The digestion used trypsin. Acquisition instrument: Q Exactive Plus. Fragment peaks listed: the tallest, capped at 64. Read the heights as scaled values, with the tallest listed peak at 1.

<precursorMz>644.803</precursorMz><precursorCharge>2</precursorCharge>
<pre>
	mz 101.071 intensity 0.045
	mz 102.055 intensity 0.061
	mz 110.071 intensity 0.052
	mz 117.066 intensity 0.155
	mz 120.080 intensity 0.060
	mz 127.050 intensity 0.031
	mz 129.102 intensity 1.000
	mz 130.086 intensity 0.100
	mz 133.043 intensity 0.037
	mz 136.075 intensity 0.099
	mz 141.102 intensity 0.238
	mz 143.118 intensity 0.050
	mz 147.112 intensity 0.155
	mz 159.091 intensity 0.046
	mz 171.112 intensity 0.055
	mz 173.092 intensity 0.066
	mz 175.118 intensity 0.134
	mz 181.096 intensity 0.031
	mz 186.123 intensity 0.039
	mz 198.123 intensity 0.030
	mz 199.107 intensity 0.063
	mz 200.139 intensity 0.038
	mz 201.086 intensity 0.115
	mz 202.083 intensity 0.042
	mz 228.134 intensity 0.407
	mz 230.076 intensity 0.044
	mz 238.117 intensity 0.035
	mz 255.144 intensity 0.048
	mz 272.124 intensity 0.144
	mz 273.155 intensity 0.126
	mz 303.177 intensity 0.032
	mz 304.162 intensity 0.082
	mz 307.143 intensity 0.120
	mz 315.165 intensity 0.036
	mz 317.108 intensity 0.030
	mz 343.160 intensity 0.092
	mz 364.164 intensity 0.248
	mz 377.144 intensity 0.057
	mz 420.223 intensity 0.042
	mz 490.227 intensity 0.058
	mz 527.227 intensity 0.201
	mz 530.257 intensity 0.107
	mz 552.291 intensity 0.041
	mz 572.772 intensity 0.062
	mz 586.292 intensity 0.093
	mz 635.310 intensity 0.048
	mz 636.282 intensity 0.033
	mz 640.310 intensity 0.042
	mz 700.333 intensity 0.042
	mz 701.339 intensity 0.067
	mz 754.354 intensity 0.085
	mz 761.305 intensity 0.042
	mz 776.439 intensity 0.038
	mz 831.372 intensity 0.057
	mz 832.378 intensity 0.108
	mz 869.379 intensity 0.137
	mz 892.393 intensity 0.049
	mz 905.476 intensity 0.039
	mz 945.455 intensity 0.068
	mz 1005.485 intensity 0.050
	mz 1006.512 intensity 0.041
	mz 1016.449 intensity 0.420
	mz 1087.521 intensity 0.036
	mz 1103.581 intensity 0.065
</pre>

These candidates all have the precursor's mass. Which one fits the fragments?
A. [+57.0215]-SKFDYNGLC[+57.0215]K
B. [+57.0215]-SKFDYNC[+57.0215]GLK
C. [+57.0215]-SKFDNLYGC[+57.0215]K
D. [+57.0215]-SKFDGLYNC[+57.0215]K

Answer: C, [+57.0215]-SKFDNLYGC[+57.0215]K. How many b and y ions match? 8 for A, 7 for B, 11 for C and 8 for D.

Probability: 0.90
Identified fragments: a1 (117.066) | F immonium (120.080) | y1-H2O (129.102) | y1-NH3 (130.086) | C(cam) immonium (133.043) | Y immonium (136.075) | y1 (147.112) | b2-H2O (255.144) | b2 (273.155) | y2 (307.143) | int. DNL (343.160) | y3 (364.164) | int. FDN (377.144) | b3 (420.223) | int. FDNL (490.227) | y4 (527.227) | y9²⁺ (572.772) | precursor-NH3²⁺ (636.282) | y5 (640.310) | y6 (754.354) | y7 (869.379) | y8 (1016.449)